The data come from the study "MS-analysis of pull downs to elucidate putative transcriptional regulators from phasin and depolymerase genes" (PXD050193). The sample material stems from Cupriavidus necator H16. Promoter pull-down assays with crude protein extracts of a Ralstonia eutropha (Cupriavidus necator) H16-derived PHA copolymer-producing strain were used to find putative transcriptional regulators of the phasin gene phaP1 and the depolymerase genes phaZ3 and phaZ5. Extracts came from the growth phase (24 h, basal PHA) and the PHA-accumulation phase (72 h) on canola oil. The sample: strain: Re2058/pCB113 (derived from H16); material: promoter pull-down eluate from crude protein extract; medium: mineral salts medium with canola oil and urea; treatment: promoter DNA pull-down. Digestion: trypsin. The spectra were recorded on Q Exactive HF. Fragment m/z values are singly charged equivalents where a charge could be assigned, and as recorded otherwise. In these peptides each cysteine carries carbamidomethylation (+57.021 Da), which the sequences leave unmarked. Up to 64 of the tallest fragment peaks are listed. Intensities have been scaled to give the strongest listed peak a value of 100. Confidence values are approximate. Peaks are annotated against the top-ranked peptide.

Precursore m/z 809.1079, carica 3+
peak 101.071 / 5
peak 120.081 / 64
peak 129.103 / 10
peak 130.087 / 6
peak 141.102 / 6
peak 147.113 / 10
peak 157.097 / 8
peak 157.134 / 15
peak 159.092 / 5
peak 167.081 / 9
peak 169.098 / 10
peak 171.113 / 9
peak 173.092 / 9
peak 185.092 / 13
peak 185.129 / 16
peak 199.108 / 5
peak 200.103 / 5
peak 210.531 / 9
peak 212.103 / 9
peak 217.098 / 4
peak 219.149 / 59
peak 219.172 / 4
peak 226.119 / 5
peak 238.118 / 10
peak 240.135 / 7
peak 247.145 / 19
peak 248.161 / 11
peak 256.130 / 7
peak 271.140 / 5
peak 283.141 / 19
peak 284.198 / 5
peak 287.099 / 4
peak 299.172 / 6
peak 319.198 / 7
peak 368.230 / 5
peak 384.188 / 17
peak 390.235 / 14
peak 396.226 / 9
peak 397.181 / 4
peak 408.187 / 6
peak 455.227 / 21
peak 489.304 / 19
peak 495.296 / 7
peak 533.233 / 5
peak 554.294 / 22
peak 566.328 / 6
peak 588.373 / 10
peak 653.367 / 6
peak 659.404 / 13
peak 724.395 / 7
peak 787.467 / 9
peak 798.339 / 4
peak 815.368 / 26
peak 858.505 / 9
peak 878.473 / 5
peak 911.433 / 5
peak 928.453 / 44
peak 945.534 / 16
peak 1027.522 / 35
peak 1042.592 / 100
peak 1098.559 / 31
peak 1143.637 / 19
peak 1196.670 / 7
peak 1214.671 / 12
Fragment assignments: y1 +K 147.11, y2 +T 248.16, y3 +A 319.20, y4 +A 390.24, y5 +V 489.30, y6 +V 588.37, y7 +A 659.40, y8 +Q 787.47, y9 +A 858.51, y10 +S 945.53, y11 +P 1042.59, y12 +T 1143.64, y13 +A 1214.67, b2 +FV 247.15, b5 +GDN 533.23, b8 +PNA 815.37, b9 +I 928.45, b10 +V 1027.52, b11 +A 1098.56, y1-18 129.10, y1-17 130.09, y13-18 1196.67, b8-17 798.34, b9-17 911.43, a2 219.15, int. VG 157.10, int. AI-28 157.13, int. PS-18 167.08, int. VA 171.11, int. AT 173.09, int. PS 185.09, int. AI 185.13, int. TP 199.11, int. AQ 200.10, int. NP 212.10, int. PSA-18 238.12, int. PSA 256.13, int. AQA 271.14, int. PNA 283.14, int. AIV 284.20, int. GDN 287.10, int. NAI 299.17, int. PSAQ 384.19, int. PNAI 396.23, int. NPNA 397.18, int. PSAQA 455.23, int. PNAIV 495.30, int. PSAQAV 554.29, int. PNAIVA 566.33, imm. Q 101.07, imm. F 120.08
Hits:
1) FVGDNPNAIVAIATPSAQAVVAATK [secure, 99%]
Theoretical neutral mass: 2424.3013 Da | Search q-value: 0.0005 | Protein match: ABC transporter substrate-binding protein (H16_A1399, Q0KBT6) | Protein positions: 87-111 | Organism: Cupriavidus necator | Measured neutral mass: 2424.302 Da | Order taken from the database: F1-V2, G3-N5, P6-A8